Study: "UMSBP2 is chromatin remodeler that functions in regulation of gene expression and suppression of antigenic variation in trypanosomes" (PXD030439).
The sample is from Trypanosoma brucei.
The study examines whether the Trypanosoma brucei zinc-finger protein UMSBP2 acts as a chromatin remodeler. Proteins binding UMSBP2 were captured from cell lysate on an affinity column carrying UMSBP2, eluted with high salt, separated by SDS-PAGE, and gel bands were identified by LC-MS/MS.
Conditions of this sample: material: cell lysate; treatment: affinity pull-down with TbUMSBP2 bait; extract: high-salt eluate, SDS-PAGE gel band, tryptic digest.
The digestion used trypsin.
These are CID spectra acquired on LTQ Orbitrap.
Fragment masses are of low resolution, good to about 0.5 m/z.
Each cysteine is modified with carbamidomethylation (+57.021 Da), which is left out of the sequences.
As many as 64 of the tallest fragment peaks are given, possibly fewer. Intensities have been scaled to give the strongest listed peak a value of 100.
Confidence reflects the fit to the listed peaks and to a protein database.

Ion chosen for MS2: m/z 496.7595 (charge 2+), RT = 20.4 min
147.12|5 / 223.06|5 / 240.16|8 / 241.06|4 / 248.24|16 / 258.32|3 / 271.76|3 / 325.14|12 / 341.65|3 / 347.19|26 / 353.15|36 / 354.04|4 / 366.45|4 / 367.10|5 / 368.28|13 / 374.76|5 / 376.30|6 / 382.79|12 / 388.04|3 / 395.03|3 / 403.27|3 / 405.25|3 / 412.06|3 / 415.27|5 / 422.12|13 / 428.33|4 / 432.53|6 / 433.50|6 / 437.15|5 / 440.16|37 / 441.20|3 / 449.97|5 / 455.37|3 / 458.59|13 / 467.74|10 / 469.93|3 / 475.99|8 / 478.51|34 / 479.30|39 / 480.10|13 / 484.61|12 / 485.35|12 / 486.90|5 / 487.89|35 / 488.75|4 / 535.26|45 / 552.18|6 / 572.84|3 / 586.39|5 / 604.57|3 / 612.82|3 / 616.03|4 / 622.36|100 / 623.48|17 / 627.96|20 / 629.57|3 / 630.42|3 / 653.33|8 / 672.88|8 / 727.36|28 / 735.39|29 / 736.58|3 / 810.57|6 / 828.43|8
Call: EQISGMVTK 99%
Modifications: none | Formula: C41H73N11O15S | Calculated monoisotopic mass: 991.5008 Da | Mass error: +3.6 ppm | Matched intensity: 58% | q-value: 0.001 | Source protein: Eukaryotic peptide chain release factor subunit 1 (ERF1, Q9NAX8) | Position in protein: 44-52 | Organism: Trypanosoma brucei | Precursor neutral mass: 991.504 Da
Assignments: 147.12 -> y1+ +K; 248.24 -> y2+ +T; 347.19 -> y3+ +V; 478.51 -> y4+ +M; 535.26 -> y5+ +G; 622.36 -> y6+ +S; 735.39 -> y7+ +I; 368.28 -> y7++; 240.16 -> b2-H2O+; 353.15 -> b3-H2O+; 440.16 -> b4-H2O+; 727.36 -> b7-H2O+; 828.43 -> b8-H2O+; 487.89 -> precursor-H2O++; 354.04 -> b3-H2O+ M+1; 623.48 -> y6+ M+1; 736.58 -> y7+ M+1